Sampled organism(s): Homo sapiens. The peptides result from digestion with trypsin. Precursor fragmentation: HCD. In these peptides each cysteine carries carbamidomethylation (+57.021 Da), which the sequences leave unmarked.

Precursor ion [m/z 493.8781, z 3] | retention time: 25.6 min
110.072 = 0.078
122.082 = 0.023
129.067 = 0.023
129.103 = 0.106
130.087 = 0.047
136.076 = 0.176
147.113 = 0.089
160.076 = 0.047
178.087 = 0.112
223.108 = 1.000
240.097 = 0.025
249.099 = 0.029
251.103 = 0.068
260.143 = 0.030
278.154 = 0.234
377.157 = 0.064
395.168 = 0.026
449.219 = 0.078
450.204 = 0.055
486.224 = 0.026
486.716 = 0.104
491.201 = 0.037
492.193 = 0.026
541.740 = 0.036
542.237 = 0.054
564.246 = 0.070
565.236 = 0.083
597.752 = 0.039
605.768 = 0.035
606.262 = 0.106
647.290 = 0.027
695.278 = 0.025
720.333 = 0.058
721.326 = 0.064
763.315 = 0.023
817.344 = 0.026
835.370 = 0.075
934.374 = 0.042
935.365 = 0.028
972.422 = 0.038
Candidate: SYEQHN(deam)GVDGNMK - 80% or SYEQHNGVDGN(deam)MK - 15%
From protein: Metastasis-associated protein MTA1 (MTA1, Q13330) | Species: Homo sapiens | Precursor neutral mass: 1478.612 Da
Ion assignments (top candidate):
110.072: Imm-H
129.103: y1-18
130.087: y1-17
136.076: Imm-Y
147.113: y1
223.108: a2
251.103: b2
260.143: y2-18
278.154: y2
377.157: internal-EQH-18
395.168: internal-EQH
449.219: y4
486.716: y9^2
541.740: y10-18^2
542.237: y10-17^2
564.246: y5
606.262: y11-18^2
720.333: y7
835.370: y8
972.422: y9